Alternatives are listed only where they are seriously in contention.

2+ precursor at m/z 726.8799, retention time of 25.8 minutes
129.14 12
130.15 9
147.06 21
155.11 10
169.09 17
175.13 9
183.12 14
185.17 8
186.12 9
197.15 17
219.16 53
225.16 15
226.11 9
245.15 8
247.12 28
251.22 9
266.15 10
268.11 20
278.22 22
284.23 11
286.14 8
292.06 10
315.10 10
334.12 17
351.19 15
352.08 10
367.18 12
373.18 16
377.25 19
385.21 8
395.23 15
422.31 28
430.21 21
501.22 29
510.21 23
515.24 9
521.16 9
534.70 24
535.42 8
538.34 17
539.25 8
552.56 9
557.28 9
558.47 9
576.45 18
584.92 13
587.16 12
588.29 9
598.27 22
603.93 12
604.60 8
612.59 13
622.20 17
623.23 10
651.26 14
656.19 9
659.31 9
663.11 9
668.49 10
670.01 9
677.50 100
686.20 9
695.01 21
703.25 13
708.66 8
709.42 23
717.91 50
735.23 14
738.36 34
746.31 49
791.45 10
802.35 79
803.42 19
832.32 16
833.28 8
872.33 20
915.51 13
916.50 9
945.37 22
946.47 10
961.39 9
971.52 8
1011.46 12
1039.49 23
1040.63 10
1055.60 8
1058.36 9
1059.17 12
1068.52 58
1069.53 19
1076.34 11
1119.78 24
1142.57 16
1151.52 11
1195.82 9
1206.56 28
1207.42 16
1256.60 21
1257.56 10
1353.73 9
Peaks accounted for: 147.06 y1+, 169.09 a2+, 197.15 b2+, 266.15 b3-H2O+, 278.22 y2+, 284.23 b3+, 367.18 b4-H2O+, 385.21 b4+, 521.16 y4+, 534.70 y9++, 622.20 y5+, 677.50 y12++, 717.91 precursor-H2O++, 735.23 y6+, 872.33 y7+, 971.52 y8+, 1068.52 y9+, 1069.53 y9+ iso1, 1151.52 y10-H2O+, 1256.60 y11+, 1257.56 y11+ iso1, 1353.73 y12+
Best match: VPSTPVHLTNEMK
P(correct): 99%
Other contenders: none found
Modifications: none
Chemical formula: C63H105N17O20S
Precursor mass error: +0.7 ppm
Matched intensity: 29%
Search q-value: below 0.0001
Source protein: Tyrosine-protein phosphatase non-receptor type 13 (PTPN13, Q12923)
Protein's organism: Homo sapiens
Stretches of unproven order: N10-E11

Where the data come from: The study's record names Homo sapiens and Human coronavirus OC43. Conditions of this sample: strain: HEK293; material: cells. Digestion enzyme: trypsin. Instrument used: Orbitrap Fusion Lumos. Fragmentation used: HCD. Fragment m/z values are accurate only to about 0.5.